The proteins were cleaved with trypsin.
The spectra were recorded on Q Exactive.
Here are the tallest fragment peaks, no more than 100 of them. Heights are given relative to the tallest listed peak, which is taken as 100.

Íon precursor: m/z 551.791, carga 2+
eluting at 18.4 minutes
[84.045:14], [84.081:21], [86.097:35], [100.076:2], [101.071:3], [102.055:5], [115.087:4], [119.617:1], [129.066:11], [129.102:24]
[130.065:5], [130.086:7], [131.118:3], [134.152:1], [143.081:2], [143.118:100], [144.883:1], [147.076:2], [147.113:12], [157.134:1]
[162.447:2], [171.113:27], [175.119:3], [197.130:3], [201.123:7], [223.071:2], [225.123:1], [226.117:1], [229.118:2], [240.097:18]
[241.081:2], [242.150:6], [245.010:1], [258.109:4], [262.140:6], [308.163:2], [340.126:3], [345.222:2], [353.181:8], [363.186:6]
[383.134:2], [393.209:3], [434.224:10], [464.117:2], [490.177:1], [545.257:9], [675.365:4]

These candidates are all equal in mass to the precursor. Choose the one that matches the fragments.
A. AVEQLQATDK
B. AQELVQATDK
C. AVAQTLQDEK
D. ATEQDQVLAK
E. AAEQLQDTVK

Option A.

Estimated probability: 0.99
Ions assigned: 147.113 [y1], 262.140 [y2], 363.186 [y3], 434.224 [y4], 675.365 [y6], 171.113 [b2], 129.102 [y1-H2O], 130.086 [y1-NH3], 545.257 [y5-NH3], 393.209 [y7-H2O 2+], 143.118 [a2], 201.123 [int(VE-CO)], 229.118 [int(VE)], 240.097 [int(EQ-H2O)], 242.150 [int(QL)], 258.109 [int(EQ)], 84.045 [imm E-H2O], 84.081 [imm K-NH3], 86.097 [imm L/I], 101.071 [imm Q], 102.055 [imm E]